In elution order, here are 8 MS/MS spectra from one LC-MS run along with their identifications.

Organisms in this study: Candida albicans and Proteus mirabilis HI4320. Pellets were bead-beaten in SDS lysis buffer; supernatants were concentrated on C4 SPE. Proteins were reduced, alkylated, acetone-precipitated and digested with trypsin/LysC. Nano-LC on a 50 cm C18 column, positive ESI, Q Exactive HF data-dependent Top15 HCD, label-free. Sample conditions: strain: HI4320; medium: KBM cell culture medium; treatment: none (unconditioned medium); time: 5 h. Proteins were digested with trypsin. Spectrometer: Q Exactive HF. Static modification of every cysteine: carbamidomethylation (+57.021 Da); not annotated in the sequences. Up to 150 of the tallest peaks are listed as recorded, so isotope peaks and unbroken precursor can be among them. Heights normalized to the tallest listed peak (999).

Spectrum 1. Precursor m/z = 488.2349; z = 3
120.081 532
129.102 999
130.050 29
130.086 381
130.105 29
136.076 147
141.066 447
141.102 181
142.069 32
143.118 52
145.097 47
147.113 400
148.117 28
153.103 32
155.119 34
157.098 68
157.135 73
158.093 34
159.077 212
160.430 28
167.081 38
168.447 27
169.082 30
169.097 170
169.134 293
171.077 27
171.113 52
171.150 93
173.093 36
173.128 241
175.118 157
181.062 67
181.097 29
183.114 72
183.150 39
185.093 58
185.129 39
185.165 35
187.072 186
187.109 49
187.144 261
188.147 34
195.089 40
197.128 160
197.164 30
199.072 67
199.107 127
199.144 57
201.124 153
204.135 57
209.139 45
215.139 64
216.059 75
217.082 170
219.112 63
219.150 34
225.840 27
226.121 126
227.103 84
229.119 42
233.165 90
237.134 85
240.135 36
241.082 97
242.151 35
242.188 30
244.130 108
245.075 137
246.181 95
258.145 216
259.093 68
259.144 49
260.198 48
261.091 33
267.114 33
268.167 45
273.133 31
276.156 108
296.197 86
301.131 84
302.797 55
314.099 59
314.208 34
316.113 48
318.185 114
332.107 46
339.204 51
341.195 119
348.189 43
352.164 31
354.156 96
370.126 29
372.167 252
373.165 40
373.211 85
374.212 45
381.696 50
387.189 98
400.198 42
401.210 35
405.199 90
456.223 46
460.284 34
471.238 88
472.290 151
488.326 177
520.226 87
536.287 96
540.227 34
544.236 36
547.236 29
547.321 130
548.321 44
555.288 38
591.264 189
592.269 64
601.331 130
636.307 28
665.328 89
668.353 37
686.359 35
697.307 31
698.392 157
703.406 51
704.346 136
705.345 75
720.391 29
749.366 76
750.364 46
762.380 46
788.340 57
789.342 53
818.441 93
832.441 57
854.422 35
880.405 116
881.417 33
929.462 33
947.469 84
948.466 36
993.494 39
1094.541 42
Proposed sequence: ADESLDKLADEEK
Reliability: 99%
Next best: none close
Modifications: none
Molecular formula: C60H99N15O27
Monoisotopic mass: 1461.6835 Da
Fragment ions: 129.10 (y1-H2O), 130.09 (y1-NH3), 130.11 (y1-H2O iso1), 147.11 (y1), 148.12 (y1 iso1), 159.08 (a2), 187.07 (b2), 258.15 (y2-H2O), 276.16 (y2), 316.11 (b3), 387.19 (y3-H2O), 405.20 (y3), 520.23 (y4), 591.26 (y5), 592.27 (y5 iso1), 704.35 (y6), 705.35 (y6 iso1), 832.44 (y7), 854.42 (b8-H2O), 929.46 (y8-H2O), 947.47 (y8), 948.47 (y8 iso1)
Likely interfering peptide: APVVTIMGHVDHGK/3 at m/z 487.59, with 169.10 (b2), 204.14 (y2), 268.17 (b3), 341.20 (y3), 456.22 (y4), 555.29 (y5), 749.37 (y7), 880.41 (y8), 993.49 (y9), 1094.54 (y10)

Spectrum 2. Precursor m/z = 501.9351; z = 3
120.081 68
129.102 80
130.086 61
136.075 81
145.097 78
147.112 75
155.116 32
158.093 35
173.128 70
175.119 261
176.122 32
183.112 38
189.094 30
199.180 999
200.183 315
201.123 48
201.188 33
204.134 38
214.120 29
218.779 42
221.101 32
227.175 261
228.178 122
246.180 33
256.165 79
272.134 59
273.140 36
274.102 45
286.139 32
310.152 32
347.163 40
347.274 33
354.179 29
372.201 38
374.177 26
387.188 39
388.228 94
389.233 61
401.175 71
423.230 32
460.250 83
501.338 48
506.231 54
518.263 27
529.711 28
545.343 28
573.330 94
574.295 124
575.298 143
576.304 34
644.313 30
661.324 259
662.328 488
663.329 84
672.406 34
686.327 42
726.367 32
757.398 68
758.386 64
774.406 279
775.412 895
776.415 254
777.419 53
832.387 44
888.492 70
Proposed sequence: YRGEPTQVIIGDR
Reliability: 90%
Next best: none close
Modifications: none
Molecular formula: C65H106N20O21
Monoisotopic mass: 1502.7841 Da
Fragment ions: 136.08 (imm(Y)), 158.09 (y1-NH3), 175.12 (y1), 176.12 (y1 iso1), 272.13 (y2-H2O), 347.16 (y3), 460.25 (y4), 506.23 (b4), 573.33 (y5), 672.41 (y6), 686.33 (b6-H2O), 832.39 (b7)

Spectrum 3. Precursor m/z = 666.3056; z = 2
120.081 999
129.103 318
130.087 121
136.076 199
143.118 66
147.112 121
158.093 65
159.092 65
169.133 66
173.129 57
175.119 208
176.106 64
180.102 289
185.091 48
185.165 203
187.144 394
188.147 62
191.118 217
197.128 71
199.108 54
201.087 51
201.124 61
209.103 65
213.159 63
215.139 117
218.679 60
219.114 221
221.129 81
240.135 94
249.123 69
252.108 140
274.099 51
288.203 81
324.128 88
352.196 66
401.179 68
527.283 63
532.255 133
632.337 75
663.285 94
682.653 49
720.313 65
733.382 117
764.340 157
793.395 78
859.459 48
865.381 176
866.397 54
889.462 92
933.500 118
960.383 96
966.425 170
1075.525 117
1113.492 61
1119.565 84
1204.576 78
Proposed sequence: FAFTTTMNGGER
Reliability: 99%
Next best: none close
Modifications: none
Molecular formula: C57H86N16O19S
Monoisotopic mass: 1330.5976 Da
Fragment ions: 120.08 (imm(F)), 158.09 (y1-NH3), 175.12 (y1), 191.12 (a2), 219.11 (b2), 401.18 (y4-NH3), 532.26 (y5), 663.29 (y6), 764.34 (y7), 865.38 (y8), 966.43 (y9), 1113.49 (y10)

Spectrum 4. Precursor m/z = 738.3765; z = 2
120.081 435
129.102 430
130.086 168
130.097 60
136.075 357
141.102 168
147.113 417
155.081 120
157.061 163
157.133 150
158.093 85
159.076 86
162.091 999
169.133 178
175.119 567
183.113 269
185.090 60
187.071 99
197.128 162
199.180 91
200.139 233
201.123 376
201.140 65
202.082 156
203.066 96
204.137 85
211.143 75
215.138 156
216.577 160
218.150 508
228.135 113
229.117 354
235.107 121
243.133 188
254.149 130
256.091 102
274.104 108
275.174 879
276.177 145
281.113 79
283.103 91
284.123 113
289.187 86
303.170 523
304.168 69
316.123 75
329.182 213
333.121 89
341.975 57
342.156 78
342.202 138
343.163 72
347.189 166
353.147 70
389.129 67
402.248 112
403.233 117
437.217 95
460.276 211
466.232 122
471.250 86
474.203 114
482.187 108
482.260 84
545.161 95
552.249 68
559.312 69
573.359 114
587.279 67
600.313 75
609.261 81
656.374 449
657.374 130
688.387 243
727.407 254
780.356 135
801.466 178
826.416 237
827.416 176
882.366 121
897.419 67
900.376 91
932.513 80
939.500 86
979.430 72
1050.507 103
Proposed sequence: LDNSNMIDLLEAK
Reliability: 99%
Next best: none close
Modifications: none
Molecular formula: C62H106N16O23S
Monoisotopic mass: 1474.7337 Da
Fragment ions: 129.10 (y1-H2O), 130.09 (y1-NH3), 147.11 (y1), 200.14 (y2-H2O), 201.12 (a2), 201.14 (y2-H2O iso1), 218.15 (y2), 229.12 (b2), 316.12 (NSN internal), 329.18 (y3-H2O), 333.12 (SNM internal), 342.20 (IDL internal), 347.19 (y3), 460.28 (y4), 474.20 (NMID internal), 573.36 (y5), 688.39 (y6), 801.47 (y7), 932.51 (y8)
Likely interfering peptide: GAVEHDGFSPVEM(ox)IAPGVIDR/3 at m/z 738.03, with 175.12 (y1), 228.14 (b3), 609.26 (b6), 656.37 (y6), 727.41 (y7)

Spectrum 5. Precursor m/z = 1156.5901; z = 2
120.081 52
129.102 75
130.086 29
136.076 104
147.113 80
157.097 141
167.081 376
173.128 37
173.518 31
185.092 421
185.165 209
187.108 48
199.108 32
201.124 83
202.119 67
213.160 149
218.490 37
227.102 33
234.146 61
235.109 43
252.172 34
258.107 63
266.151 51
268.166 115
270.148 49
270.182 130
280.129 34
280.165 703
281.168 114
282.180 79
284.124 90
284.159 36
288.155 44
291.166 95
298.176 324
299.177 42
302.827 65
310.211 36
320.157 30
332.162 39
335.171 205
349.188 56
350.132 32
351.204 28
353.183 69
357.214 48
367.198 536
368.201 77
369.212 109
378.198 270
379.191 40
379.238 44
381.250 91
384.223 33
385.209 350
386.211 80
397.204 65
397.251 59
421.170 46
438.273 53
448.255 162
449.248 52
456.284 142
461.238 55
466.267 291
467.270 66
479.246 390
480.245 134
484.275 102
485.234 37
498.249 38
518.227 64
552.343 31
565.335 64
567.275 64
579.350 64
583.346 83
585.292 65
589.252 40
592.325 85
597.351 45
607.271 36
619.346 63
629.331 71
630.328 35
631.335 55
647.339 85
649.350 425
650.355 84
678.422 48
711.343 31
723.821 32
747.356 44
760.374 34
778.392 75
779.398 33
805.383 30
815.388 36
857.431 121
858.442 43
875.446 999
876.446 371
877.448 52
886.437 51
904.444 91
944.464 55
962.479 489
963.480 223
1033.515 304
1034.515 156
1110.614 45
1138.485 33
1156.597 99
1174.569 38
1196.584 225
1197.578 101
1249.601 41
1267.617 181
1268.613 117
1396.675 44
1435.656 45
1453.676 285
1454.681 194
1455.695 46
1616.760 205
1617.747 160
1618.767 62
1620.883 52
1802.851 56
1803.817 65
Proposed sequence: VLPSLSVYGEAYASPEGLTSGSK
Reliability: 99%
Next best: none close
Modifications: none
Molecular formula: C103H162N24O36
Monoisotopic mass: 2311.1584 Da
Fragment ions: 129.10 (y1-H2O), 130.09 (y1-NH3), 136.08 (imm(Y)), 147.11 (y1), 157.10 (PS-CO internal), 167.08 (PS-H2O internal), 173.13 (SL-CO internal), 185.09 (PS internal), 185.17 (a2), 187.11 (SV internal), 199.11 (PE-CO internal), 201.12 (SL internal), 213.16 (b2), 227.10 (PE internal), 234.15 (y2), 235.11 (AY internal), 258.11 (GEA internal), 280.17 (LPS-H2O internal), 281.17 (LPS-H2O internal iso1), 284.12 (PEG internal), 288.16 (SLS internal), 291.17 (y3), 298.18 (LPS internal), 299.18 (LPS internal iso1), 310.21 (b3), 320.16 (VYG internal), 350.13 (YGE internal), 378.20 (y4), 379.24 (b4-H2O), 385.21 (PSLS internal), 386.21 (PSLS internal iso1), 421.17 (YGEA internal), 461.24 (y5-H2O), 479.25 (y5), 480.25 (y5 iso1), 484.28 (PSLSV internal), 579.35 (b6-H2O), 592.33 (y6), 597.35 (b6), 631.34 (y7-H2O), 647.34 (PSLSVY internal), 649.35 (y7), 650.36 (y7 iso1), 678.42 (b7-H2O), 760.37 (y8-H2O), 778.39 (y8), 779.40 (y8 iso1), 857.43 (y9-H2O), 875.45 (y9), 876.45 (y9 iso1), 877.45 (y9 iso2), 944.46 (y10-H2O), 962.48 (y10), 963.48 (y10 iso1), 1033.52 (y11), 1034.52 (y11 iso1), 1196.58 (y12), 1197.58 (y12 iso1), 1249.60 (y13-H2O), 1267.62 (y13), 1268.61 (y13 iso1), 1396.68 (y14), 1435.66 (y15-H2O), 1453.68 (y15), 1454.68 (y15 iso1), 1455.70 (y15 iso2), 1616.76 (y16), 1802.85 (y18)

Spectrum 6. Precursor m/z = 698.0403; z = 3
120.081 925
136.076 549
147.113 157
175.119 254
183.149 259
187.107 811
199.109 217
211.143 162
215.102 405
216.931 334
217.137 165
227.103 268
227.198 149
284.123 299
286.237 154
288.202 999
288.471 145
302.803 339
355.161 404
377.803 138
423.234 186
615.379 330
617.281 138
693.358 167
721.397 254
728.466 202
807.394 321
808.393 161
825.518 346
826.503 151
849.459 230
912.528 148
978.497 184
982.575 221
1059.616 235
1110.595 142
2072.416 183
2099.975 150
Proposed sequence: IELHAENPEFSPIIVDLR
Reliability: 90%
Next best: none close
Modifications: none
Molecular formula: C95H150N24O29
Monoisotopic mass: 2091.1001 Da
Fragment ions: 120.08 (imm(F)), 175.12 (y1), 288.20 (y2), 615.38 (y5), 693.36 (b6), 728.47 (y6), 807.39 (b7), 808.39 (b7 iso1), 825.52 (y7), 1059.62 (y9)

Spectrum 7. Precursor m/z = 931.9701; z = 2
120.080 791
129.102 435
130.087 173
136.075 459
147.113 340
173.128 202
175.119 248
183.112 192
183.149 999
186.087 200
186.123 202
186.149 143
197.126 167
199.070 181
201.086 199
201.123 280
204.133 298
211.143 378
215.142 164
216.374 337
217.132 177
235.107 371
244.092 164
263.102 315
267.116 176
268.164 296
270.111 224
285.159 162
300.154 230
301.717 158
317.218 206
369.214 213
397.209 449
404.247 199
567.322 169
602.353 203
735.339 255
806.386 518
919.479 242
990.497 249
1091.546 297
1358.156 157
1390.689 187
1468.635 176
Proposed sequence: DFPIGELTAIASEDSIGK
Reliability: 99%
Next best: none close
Modifications: none
Molecular formula: C82H131N19O30
Monoisotopic mass: 1861.9309 Da
Fragment ions: 120.08 (imm(F)), 129.10 (y1-H2O), 130.09 (y1-NH3), 147.11 (y1), 186.12 (y2-H2O), 204.13 (y2), 235.11 (a2), 263.10 (b2), 268.16 (PIG internal), 300.15 (IGE internal), 317.22 (y3), 404.25 (y4), 735.34 (y7), 806.39 (y8), 919.48 (y9), 990.50 (y10), 1091.55 (y11), 1390.69 (y14)

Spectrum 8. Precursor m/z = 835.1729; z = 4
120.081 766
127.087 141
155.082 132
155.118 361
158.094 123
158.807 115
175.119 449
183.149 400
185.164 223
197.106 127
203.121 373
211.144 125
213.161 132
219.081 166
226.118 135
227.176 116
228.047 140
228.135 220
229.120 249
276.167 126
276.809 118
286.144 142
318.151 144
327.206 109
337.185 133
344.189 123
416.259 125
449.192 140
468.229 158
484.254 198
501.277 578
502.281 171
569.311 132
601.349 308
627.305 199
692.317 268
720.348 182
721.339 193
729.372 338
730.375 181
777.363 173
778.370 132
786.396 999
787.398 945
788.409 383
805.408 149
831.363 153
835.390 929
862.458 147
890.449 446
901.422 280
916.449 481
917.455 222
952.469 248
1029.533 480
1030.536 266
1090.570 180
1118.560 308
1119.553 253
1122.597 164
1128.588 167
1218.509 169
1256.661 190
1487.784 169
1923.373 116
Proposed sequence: GRPFFDGLVEFMTSGPIMVQVLEGENAIQR
Reliability: 90%
Next best: none close
Modifications: none
Molecular formula: C149H233N39O44S2
Monoisotopic mass: 3336.6635 Da
Fragment ions: 120.08 (imm(F)), 158.09 (y1-NH3), 175.12 (y1), 197.11 (b2-NH3), 327.21 (VQV internal), 416.26 (y3), 569.31 (PIMVQ internal), 601.35 (y5), 720.35 (b6), 777.36 (b7), 778.37 (b7 iso1), 862.46 (a8), 890.45 (b8), 916.45 (y8), 917.46 (y8 iso1), 1029.53 (y9), 1030.54 (y9 iso1), 1090.57 (a10), 1118.56 (b10), 1128.59 (y10), 1256.66 (y11)
Likely interfering peptide: VMSMVDSVLLLVDAMDGPMPQTR/3 at m/z 835.75, with 276.17 (y2), 449.19 (b4), 501.28 (y4), 729.37 (y6), 786.40 (y7), 901.42 (y8)